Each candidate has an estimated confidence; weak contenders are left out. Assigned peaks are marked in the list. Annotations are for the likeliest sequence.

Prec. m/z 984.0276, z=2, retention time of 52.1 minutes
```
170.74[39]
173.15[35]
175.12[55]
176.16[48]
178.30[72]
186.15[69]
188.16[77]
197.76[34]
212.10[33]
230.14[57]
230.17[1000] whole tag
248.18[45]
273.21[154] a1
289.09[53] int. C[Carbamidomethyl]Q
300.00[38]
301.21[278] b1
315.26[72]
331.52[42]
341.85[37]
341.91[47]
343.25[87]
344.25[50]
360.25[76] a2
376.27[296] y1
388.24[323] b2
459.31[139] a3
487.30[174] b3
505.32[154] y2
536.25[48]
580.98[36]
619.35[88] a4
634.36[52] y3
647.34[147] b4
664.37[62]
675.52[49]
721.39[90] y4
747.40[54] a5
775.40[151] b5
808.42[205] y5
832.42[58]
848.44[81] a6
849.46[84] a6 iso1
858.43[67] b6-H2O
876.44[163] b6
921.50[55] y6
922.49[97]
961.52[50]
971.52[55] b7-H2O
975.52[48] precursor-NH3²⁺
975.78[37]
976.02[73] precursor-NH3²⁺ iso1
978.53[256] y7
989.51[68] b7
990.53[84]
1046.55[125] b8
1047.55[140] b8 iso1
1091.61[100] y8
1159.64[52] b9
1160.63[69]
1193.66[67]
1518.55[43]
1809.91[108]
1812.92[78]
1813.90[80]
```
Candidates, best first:
  [TMT6plex]-ASVC[Carbamidomethyl]QTIGISSEEK[TMT6plex], probability 99%
Monoisotopic mass: 1966.0447 Da | Precursor mass error: -2.1 ppm | Share of listed intensity explained: 72% | Cleavages seen: 13 of 13 | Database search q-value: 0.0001 | Organism: Mus musculus

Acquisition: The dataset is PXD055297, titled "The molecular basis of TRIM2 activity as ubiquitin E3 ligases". The study covers Homo sapiens and Mus musculus. The peptides come from proteins digested with trypsin. The spectra were recorded with HCD fragmentation.